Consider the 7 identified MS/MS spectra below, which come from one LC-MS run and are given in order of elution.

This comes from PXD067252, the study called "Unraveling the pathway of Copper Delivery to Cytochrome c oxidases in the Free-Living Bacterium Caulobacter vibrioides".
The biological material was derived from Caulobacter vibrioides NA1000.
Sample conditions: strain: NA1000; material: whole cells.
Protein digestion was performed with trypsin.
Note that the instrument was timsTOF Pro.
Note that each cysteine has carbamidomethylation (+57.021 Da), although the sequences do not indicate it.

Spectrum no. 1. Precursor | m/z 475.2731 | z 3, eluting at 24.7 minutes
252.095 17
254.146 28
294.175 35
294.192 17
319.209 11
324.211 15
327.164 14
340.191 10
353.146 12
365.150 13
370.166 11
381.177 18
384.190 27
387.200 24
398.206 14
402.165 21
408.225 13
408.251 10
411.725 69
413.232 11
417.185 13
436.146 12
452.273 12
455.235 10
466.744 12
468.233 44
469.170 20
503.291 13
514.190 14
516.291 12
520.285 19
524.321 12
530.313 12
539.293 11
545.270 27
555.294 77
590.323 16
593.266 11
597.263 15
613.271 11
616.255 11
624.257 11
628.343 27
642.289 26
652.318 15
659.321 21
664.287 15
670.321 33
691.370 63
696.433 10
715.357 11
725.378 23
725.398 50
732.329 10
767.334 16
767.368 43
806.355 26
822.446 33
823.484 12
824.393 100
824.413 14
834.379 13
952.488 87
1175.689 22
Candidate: TFKPKPPAGLPDR, 0.90
Fragment assignments: 387.20 is y3; 628.34 is y6; 725.40 is y7; 822.45 is y8; 411.73 is y8++; 1175.69 is y11; 370.17 is y3-NH3; 539.29 is y5-H2O

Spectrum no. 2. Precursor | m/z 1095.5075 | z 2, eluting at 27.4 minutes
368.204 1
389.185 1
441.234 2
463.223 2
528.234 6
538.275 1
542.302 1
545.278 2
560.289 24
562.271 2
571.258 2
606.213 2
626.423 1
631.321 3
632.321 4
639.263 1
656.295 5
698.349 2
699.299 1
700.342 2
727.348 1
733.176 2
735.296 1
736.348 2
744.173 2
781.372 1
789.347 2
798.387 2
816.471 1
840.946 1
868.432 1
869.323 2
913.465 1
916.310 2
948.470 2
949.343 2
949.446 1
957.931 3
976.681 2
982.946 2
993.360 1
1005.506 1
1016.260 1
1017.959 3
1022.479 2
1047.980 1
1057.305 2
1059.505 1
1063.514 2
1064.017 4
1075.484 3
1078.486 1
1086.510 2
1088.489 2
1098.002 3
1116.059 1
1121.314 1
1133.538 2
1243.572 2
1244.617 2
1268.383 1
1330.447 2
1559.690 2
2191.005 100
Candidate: GVAGDQQAALM(+15.99)GQGCVAPGQMK, 0.90
Fragment assignments: 560.29 is y5; 631.32 is y6; 1075.48 is y10; 528.23 is b6; 656.30 is b7; 727.35 is b8; 798.39 is b9; 1243.57 is b13; 1559.69 is b16; 389.19 is y3-NH3; 639.26 is b7-NH3; 1086.51 is p-H2O++

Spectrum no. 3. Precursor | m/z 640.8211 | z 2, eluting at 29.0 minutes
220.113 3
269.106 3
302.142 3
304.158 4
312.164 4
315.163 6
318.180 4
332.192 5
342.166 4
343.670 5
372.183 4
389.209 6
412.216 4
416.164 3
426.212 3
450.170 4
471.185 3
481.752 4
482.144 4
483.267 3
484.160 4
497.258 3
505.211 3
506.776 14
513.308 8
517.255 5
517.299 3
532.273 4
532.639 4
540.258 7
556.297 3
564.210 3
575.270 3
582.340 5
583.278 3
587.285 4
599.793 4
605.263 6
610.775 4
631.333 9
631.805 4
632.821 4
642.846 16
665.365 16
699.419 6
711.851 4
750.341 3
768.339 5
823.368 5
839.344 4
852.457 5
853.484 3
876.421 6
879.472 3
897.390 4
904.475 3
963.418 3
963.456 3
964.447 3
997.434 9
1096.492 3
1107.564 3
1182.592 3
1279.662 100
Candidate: FAVSDACVVQGK, 0.90
Fragment assignments: 332.19 is y3; 876.42 is y8; 963.46 is y9; 318.18 is b3; 315.16 is y3-NH3; 513.31 is y5-NH3; 631.81 is p-H2O++

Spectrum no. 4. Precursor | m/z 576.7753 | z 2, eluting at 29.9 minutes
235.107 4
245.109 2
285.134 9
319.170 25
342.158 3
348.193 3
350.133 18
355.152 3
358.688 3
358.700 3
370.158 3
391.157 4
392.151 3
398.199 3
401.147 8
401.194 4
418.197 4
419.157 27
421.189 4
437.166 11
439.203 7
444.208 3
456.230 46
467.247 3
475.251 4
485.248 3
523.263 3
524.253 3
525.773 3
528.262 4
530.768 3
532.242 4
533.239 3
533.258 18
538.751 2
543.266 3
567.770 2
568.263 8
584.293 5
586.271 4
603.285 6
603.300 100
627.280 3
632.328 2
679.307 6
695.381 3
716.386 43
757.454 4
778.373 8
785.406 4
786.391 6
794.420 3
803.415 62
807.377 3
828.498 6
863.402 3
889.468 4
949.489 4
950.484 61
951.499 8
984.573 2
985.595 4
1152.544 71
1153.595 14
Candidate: SDFSIFHGSR, 0.99
Fragment assignments: 319.17 is y3; 456.23 is y4; 603.30 is y5; 716.39 is y6; 803.42 is y7; 950.48 is y8; 533.26 is y9++; 350.13 is b3; 437.17 is b4; 439.20 is y4-NH3; 586.27 is y5-NH3; 785.41 is y7-H2O; 786.39 is y7-NH3; 524.25 is y9-H2O++; 419.16 is b4-H2O; 532.24 is b5-H2O; 679.31 is b6-H2O; 567.77 is p-H2O++; 568.26 is p-NH3++; 1152.54 is p; 235.11 is internal FS; 285.13 is internal FH; 342.16 is internal FHG; 348.19 is internal FSI; 485.25 is internal SIFH

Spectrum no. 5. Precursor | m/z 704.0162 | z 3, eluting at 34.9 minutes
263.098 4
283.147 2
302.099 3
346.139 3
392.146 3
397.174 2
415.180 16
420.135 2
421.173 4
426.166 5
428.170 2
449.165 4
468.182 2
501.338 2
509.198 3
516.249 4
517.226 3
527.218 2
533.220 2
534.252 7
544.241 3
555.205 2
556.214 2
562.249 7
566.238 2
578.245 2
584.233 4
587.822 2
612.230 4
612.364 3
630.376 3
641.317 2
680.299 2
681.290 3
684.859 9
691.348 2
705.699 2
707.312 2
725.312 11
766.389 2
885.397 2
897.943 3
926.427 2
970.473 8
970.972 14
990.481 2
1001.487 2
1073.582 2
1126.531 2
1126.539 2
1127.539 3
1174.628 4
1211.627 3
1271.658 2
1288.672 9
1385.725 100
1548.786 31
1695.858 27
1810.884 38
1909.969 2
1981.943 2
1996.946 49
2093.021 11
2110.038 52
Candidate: LGEDFYPNTDEAKEQLIK, 0.99
Fragment assignments: 501.34 is y4; 630.38 is y5; 1073.58 is y9; 1174.63 is y10; 587.82 is y10++; 1288.67 is y11; 1385.73 is y12; 1548.79 is y13; 1695.86 is y14; 1810.88 is y15; 970.47 is y16++; 1996.95 is y17; 415.18 is b4; 562.25 is b5; 725.31 is b6; 684.86 is y12-NH3++; 766.39 is y13-NH3++; 397.17 is b4-H2O; 544.24 is b5-H2O; 534.25 is a5; 2110.04 is p; 302.10 is internal GED; 392.15 is internal EDF; 426.17 is internal DFY; 449.17 is internal GEDF; 555.21 is internal EDFY; 970.97 is y16++ 13C

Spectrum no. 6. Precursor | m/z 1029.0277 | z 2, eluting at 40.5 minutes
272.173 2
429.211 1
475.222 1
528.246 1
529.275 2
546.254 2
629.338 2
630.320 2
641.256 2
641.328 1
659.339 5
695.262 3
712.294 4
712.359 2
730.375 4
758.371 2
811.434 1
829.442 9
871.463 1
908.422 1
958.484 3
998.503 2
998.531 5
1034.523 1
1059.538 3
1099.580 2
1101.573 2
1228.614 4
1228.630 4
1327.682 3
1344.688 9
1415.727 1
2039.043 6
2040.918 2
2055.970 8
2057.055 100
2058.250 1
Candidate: TPFEALAVETPEGAISATPR, 0.90
Fragment assignments: 272.17 is y2; 998.53 is y10; 1099.58 is y11; 1228.61 is y12; 1327.68 is y13; 475.22 is b4; 546.25 is b5; 659.34 is b6; 730.38 is b7; 829.44 is b8; 958.48 is b9; 1059.54 is b10; 528.25 is b5-H2O; 641.33 is b6-H2O; 712.36 is b7-H2O; 811.43 is b8-H2O; 2057.06 is p

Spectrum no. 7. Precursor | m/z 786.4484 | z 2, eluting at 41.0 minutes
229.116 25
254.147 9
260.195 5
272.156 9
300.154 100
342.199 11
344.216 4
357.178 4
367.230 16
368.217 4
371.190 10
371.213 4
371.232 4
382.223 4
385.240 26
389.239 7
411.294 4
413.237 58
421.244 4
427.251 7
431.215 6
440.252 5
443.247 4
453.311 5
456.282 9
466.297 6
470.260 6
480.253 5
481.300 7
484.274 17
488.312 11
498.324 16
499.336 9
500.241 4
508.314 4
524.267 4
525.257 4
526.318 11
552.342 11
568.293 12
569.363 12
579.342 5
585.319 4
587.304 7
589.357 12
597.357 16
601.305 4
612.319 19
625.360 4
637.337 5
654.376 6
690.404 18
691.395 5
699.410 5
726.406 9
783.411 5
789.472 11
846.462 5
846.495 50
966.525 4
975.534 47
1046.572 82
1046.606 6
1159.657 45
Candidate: LDALLAEGVTTVEIK, 0.99
Fragment assignments: 260.20 is y2; 389.24 is y3; 488.31 is y4; 589.36 is y5; 690.40 is y6; 789.47 is y7; 846.50 is y8; 975.53 is y9; 1046.57 is y10; 1159.66 is y11; 229.12 is b2; 300.15 is b3; 413.24 is b4; 526.32 is b5; 597.36 is b6; 726.41 is b7; 783.41 is b8; 371.23 is y3-H2O; 508.31 is b5-H2O; 579.34 is b6-H2O; 272.16 is a3; 498.32 is a5; 569.36 is a6; 342.20 is internal VEI; 357.18 is internal AEGV; 371.19 is internal LAEG; 427.25 is internal LLAE; 431.22 is internal TTVE; 443.25 is internal TVEI